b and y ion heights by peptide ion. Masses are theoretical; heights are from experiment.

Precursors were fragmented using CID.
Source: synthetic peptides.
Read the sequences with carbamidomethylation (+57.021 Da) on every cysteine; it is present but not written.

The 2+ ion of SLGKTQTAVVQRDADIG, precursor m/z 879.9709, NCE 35
[258.1448]=1(b3) [304.1503]=1(y3) [375.1874]=6(y4) [386.2398]=14(b4) [394.2191]=2(b8^2) [437.2249]=1(y8^2)
[487.2875]=19(b5) [490.2144]=2(y5) [493.2875]=4(b10^2) [522.2776]=3(y10^2) [557.3168]=4(b11^2) [572.8015]=1(y11^2)
[615.3461]=18(b6) [635.3673]=13(b12^2) [646.3155]=33(y6) [687.3546]=23(y13^2) [692.8808]=21(b13^2) [716.3937]=12(b7)
[751.4021]=12(y14^2) [774.3741]=49(y7) [785.9128]=44(b15^2) [787.4308]=100(b8) [836.4548]=30(y16^2) [842.4548]=17(b16^2)
[873.4424]=43(y8) [886.4993]=9(b9) [972.5109]=29(y9) [985.5677]=19(b10) [1043.5480]=27(y10) [1113.6262]=9(b11)
[1144.5957]=59(y11) [1269.7274]=2(b12) [1272.6543]=17(y12) [1373.7019]=24(y13) [1384.7543]=4(b13) [1558.8184]=22(y15)
[1570.8184]=1(b15)

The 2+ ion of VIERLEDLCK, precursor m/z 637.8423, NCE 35
[213.1598]=1(b2) [306.1974]=1(b5^2) [307.1435]=13(y2) [342.2024]=1(b3) [370.7187]=1(b6^2) [389.1942]=1(y6^2)
[420.2275]=48(y3) [428.2322]=1(b7^2) [467.2448]=7(y7^2) [484.7742]=2(b8^2) [498.3035]=4(b4) [531.7661]=2(y8^2)
[535.2545]=11(y4) [564.7896]=1(b9^2) [588.3081]=4(y9^2) [611.3875]=4(b5) [664.2971]=2(y5) [740.4301]=15(b6)
[777.3811]=3(y6) [855.4570]=100(b7) [933.4822]=2(y7) [968.5411]=33(b8) [1062.5248]=4(y8) [1128.5718]=19(b9)
[1175.6089]=1(y9)

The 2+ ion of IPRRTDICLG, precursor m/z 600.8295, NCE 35
[189.1234]=1(y2) [211.1441]=1(b2) [312.7007]=5(b5^2) [349.1540]=5(y3) [367.2452]=2(b3) [370.2141]=100(b6^2)
[426.7561]=8(b7^2) [462.2381]=3(y4) [495.7611]=6(y8^2) [506.7715]=19(b8^2) [523.3463]=4(b4) [544.2875]=10(y9^2)
[563.3135]=14(b9^2) [577.2650]=1(y5) [624.3940]=1(b5) [678.3127]=1(y6) [739.4210]=11(b6) [834.4138]=4(y7)
[852.5050]=1(b7) [990.5150]=1(y8) [1012.5356]=1(b8) [1087.5677]=1(y9)

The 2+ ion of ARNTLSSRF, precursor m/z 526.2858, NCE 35
[166.0863]=5(y1) [222.1217]=1(b4^2) [228.1455]=12(b2) [278.6637]=1(b5^2) [305.1714]=13(y5^2) [322.1797]=3(b6^2)
[322.1874]=3(y2) [342.1884]=6(b3) [409.2194]=14(y3) [412.7167]=5(y7^2) [443.7463]=100(b8^2) [490.7672]=6(y8^2)
[496.2514]=46(y4) [556.3202]=21(b5) [609.3355]=20(y5) [643.3522]=20(b6) [710.3832]=18(y6) [730.3842]=13(b7)
[824.4261]=42(y7) [886.4854]=1(b8)

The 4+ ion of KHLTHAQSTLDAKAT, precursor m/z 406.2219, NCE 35
[120.0655]=1(y1) [127.0866]=1(b3^3) [160.1024]=1(y3^2) [190.1263]=1(b3^2) [191.1026]=1(y2) [195.6210]=1(y4^2)
[230.1345]=1(b6^3) [240.6501]=1(b4^2) [253.1345]=10(y5^2) [266.1612]=1(b2) [301.8314]=1(b8^3) [309.1795]=1(b5^2)
[319.1976]=2(y3) [335.5139]=11(b9^3) [360.2003]=1(y7^2) [381.5315]=1(y11^3) [390.2347]=12(y4) [408.7274]=1(b7^2)
[435.2299]=1(b12^3) [452.2434]=2(b8^2) [452.9088]=2(y13^3) [477.9283]=1(b13^3) [480.2929]=1(b4) [503.2642]=100(y10^2)
[505.2617]=61(y5) [559.3093]=16(b10^2) [616.8228]=2(b11^2) [617.3518]=2(b5) [618.3457]=5(y6) [622.3175]=1(y12^2)
[652.3413]=1(b12^2) [688.3889]=1(b6) [716.3888]=1(b13^2) [719.3934]=1(y7) [806.4254]=1(y8) [816.4475]=1(b7)
[903.4796]=1(b8)

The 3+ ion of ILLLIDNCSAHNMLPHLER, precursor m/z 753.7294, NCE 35
[227.1754]=6(b2) [304.1616]=1(y2) [326.1823]=2(y5^2) [340.2595]=16(b3) [417.2456]=2(y3) [448.2446]=1(y7^2)
[453.3435]=13(b4) [505.2660]=1(y8^2) [554.3045]=2(y4) [566.4276]=5(b5) [573.7955]=3(y9^2) [609.3140]=3(y10^2)
[651.3573]=26(y5) [681.4545]=5(b6) [682.8532]=8(b12^2) [732.8454]=6(y12^2) [764.4413]=3(y6) [789.8668]=17(y13^2)
[795.4974]=2(b7) [804.9155]=4(b14^2) [847.3803]=58(y14^2) [853.4418]=1(b15^2) [895.4818]=5(y7) [903.9224]=100(y15^2)
[921.9713]=1(b16^2) [955.5281]=1(b8) [960.4644]=71(y16^2) [978.5133]=2(b17^2) [1009.5248]=3(y8) [1017.0064]=88(y17^2)
[1042.5602]=4(b9) [1073.5485]=8(y18^2) [1113.5973]=1(b10) [1146.5836]=1(y9) [1217.6207]=1(y10) [1250.6561]=1(b11)
[1304.6528]=1(y11) [1364.6991]=1(b12) [1495.7396]=1(b13) [1608.8236]=1(b14)

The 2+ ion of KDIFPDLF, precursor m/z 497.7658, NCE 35
[166.0863]=32(y1) [244.1292]=5(b2) [279.1703]=12(y2) [301.1708]=1(b5^2) [357.2133]=17(b3) [358.6843]=3(b6^2)
[394.1973]=3(y3) [415.2263]=12(b7^2) [491.2500]=7(y4) [504.2816]=64(b4) [601.3344]=4(b5) [638.3184]=18(y5)
[716.3614]=22(b6) [751.4025]=1(y6) [829.4454]=100(b7) [866.4294]=1(y7)

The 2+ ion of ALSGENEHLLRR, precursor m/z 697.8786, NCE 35
[272.1605]=4(b3) [329.1819]=1(b4) [331.2201]=3(y2) [412.2485]=8(y6^2) [444.3041]=6(y3) [458.2245]=4(b5)
[469.2700]=100(y7^2) [476.2302]=2(b9^2) [532.7722]=6(b10^2) [533.7913]=8(y8^2) [557.3882]=11(y4) [562.3020]=22(y9^2)
[572.2675]=5(b6) [605.8180]=57(y10^2) [610.8228]=12(b11^2) [662.3600]=19(y11^2) [701.3101]=2(b7) [823.4897]=5(y6)
[838.3690]=21(b8) [937.5327]=3(y7) [951.4531]=25(b9) [1064.5371]=22(b10) [1066.5752]=1(y8) [1123.5967]=2(y9)
[1210.6287]=6(y10) [1220.6382]=67(b11)

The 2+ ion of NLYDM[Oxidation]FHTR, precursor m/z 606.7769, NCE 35
[175.1190]=2(y1) [228.1343]=17(b2) [276.1666]=18(y2) [280.6506]=1(y4^2) [354.1683]=4(y5^2) [391.1976]=27(b3)
[411.6818]=4(y6^2) [413.2256]=18(y3) [469.1973]=1(b7^2) [493.2134]=100(y7^2) [506.2245]=8(b4) [519.7211]=1(b8^2)
[549.7555]=26(y8^2) [560.2939]=15(y4) [653.2599]=3(b5) [707.3293]=24(y5) [800.3284]=4(b6) [822.3563]=61(y6)
[937.3873]=15(b7) [985.4196]=85(y7) [1038.4349]=6(b8) [1098.5037]=1(y8)

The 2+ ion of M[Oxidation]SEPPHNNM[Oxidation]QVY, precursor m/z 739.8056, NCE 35
[235.0747]=5(b2) [281.1496]=2(y2) [348.1445]=1(b6^2) [364.1173]=14(b3) [405.1660]=1(b7^2) [409.2082]=1(y3)
[461.1701]=1(b4) [461.1978]=1(y7^2) [462.1874]=1(b8^2) [509.7242]=3(y8^2) [535.7051]=3(b9^2) [556.2436]=1(y4)
[558.2228]=5(b5) [558.2505]=5(y9^2) [599.7344]=34(b10^2) [622.7719]=2(y10^2) [649.2686]=100(b11^2) [666.2879]=1(y11^2)
[670.2865]=1(y5) [695.2817]=2(b6) [784.3294]=1(y6) [809.3246]=2(b7) [921.3883]=1(y7) [923.3676]=2(b8)
[1018.4411]=1(y8) [1070.4030]=5(b9) [1115.4939]=28(y9) [1198.4615]=4(b10) [1244.5365]=1(y10) [1297.5300]=1(b11)
[1331.5685]=1(y11)

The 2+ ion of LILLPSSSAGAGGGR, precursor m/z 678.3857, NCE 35
[227.1754]=9(b2) [232.1404]=1(y2) [289.1619]=1(y3) [340.2595]=25(b3) [346.1833]=2(y4) [360.1752]=1(y9^2)
[417.2205]=1(y5) [452.2176]=8(y11^2) [453.3435]=20(b4) [474.2419]=3(y6) [508.7596]=5(y12^2) [545.2791]=2(y7)
[550.3963]=1(b5) [565.3016]=6(y13^2) [621.8437]=1(y14^2) [632.3110]=3(y8) [637.4283]=1(b6) [719.3431]=1(y9)
[724.4603]=1(b7) [806.3751]=2(y10) [811.4924]=1(b8) [882.5295]=2(b9) [903.4279]=100(y11) [939.5510]=1(b10)
[1010.5881]=2(b11) [1016.5120]=8(y12) [1067.6095]=1(b12) [1124.6310]=1(b13) [1129.5961]=8(y13) [1181.6525]=1(b14)
[1242.6801]=1(y14)

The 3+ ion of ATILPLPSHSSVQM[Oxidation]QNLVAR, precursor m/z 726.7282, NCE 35
[246.1561]=1(y2) [286.1761]=2(b3) [345.2245]=1(y3) [399.2602]=5(b4) [424.2263]=1(y7^2) [458.3085]=1(y4)
[488.2556]=1(y8^2) [496.3130]=1(b5) [509.2900]=1(b10^2) [537.7899]=1(y9^2) [572.3515]=1(y5) [581.3058]=1(y10^2)
[609.3970]=1(b6) [624.8219]=1(y11^2) [666.3695]=1(b13^2) [693.3513]=1(y12^2) [700.4100]=1(y6) [706.4498]=1(b7)
[739.8872]=1(b14^2) [785.3937]=6(y14^2) [793.4818]=1(b8) [803.9165]=1(b15^2) [841.9358]=1(y15^2) [847.4454]=1(y7)
[860.9380]=1(b16^2) [890.4622]=100(y16^2) [917.4800]=1(b17^2) [930.5407]=1(b9) [947.0042]=9(y17^2) [967.0142]=1(b18^2)
[975.5040]=1(y8) [1002.5328]=1(b19^2) [1003.5462]=3(y18^2) [1017.5728]=1(b10) [1074.5724]=1(y9) [1104.6047]=1(b11)
[1161.6045]=1(y10) [1203.6732]=1(b12) [1248.6365]=1(y11) [1331.7318]=1(b13) [1385.6954]=1(y12) [1472.7274]=1(y13)
[1478.7672]=1(b14) [1569.7802]=1(y14) [1606.8258]=1(b15) [1779.9170]=1(y16)

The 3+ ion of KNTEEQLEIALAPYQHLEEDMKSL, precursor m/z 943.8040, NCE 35
[344.1928]=6(b3) [347.2289]=6(y3) [365.6719]=1(b6^2) [422.2140]=5(b7^2) [426.1944]=3(y7^2) [473.2354]=12(b4)
[478.2694]=19(y4) [543.2773]=10(b9^2) [551.2659]=6(y9^2) [578.7958]=25(b10^2) [593.2963]=7(y5) [602.2780]=11(b5)
[615.2952]=5(y10^2) [635.3379]=9(b11^2) [719.3828]=4(b13^2) [722.3389]=15(y6) [730.3366]=13(b6) [745.3532]=39(y12^2)
[780.8718]=31(y13^2) [837.4138]=22(y14^2) [843.4207]=35(b7) [851.3815]=25(y7) [864.9438]=14(b15^2) [872.9324]=13(y15^2)
[929.4744]=19(y16^2) [933.4733]=10(b16^2) [964.4656]=8(y8) [972.4633]=35(b8) [990.0153]=11(b17^2) [993.9957]=13(y17^2)
[1050.5377]=5(y18^2) [1054.5366]=20(b18^2) [1085.5474]=22(b9) [1101.5245]=18(y9) [1114.5670]=9(y19^2) [1119.0579]=11(b19^2)
[1156.5845]=44(b10) [1176.5713]=91(b20^2) [1179.0883]=7(y20^2) [1229.5830]=14(y10) [1242.0916]=100(b21^2) [1243.6096]=31(y21^2)
[1269.6685]=25(b11) [1294.1334]=17(y22^2) [1306.1390]=35(b22^2) [1340.7056]=52(b12) [1349.6550]=3(b23^2) [1351.1549]=62(y23^2)
[1392.6464]=3(y11) [1437.7584]=1(b13) [1489.6991]=64(y12) [1560.7363]=16(y13) [1600.8217]=1(b14) [1673.8203]=3(y14)
[1728.8802]=2(b15) [1744.8574]=1(y15) [1857.9415]=1(y16) [1865.9392]=1(b16)